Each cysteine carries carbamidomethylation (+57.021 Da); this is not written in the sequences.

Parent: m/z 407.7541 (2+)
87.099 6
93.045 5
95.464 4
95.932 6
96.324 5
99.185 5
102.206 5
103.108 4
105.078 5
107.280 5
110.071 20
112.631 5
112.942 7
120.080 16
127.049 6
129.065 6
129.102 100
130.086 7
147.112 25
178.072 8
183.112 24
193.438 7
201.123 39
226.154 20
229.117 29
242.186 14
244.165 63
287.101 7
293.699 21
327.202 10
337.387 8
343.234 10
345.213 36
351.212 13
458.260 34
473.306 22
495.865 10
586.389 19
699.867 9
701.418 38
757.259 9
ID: LDIKTPK
Match confidence: weak, 50%
Alternative assignments: IDLKTPK [weak, 50%]
Mass alone cannot separate the I and L versions.
Assigned peaks (first sequence): 147.112: y1 | 244.165: y2 | 345.213: y3 | 473.306: y4 | 586.389: y5 | 293.699: y5(2+) | 701.418: y6 | 351.212: y6(2+) | 229.117: b2 | 129.102: y1-H2O | 130.086: y1-NH3 | 226.154: y2-H2O | 327.202: y3-H2O | 201.123: a2 | 242.186: internal-IK | 343.234: internal-IKT | 458.260: internal-DIKT

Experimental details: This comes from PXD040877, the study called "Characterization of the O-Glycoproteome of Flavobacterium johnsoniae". Species sampled: Flavobacterium johnsoniae UW101. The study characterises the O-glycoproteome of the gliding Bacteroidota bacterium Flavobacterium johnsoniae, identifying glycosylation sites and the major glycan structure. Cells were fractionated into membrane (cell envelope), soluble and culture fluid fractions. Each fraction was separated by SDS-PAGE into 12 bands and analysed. Digestion enzyme: trypsin. The instrument in this experiment was Orbitrap Fusion Lumos.